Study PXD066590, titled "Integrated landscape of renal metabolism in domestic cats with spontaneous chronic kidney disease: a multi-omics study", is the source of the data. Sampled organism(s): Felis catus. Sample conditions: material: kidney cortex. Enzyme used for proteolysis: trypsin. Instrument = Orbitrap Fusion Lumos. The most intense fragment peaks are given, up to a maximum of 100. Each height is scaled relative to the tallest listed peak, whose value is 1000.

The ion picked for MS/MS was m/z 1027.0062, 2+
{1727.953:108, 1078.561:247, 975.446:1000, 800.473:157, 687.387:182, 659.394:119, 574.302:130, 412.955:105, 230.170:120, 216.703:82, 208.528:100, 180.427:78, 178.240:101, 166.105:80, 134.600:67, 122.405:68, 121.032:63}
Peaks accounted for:
m/z 975.446: y9
m/z 574.302: b3 +(tmt)-ETN
m/z 687.387: b4 +L
m/z 800.473: b5 +L
m/z 1078.561: b7 +YD
m/z 659.394: a4
m/z 230.170: intact tag
Match: (tmt)-ETNLLYDPQESASSNR
Confidence: 0.90
Formula: C83[13C]4H138N23[15N]O33
Calculated mass: 2051.9963 Da
Error: +0.8 ppm
Explained intensity: 70%
Bond coverage: 4 of 15
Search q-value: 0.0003
Source protein: Aminopeptidase (ENPEP, A0ABI7YXB6)
Location: 364-379
Neutral mass: 2051.998 Da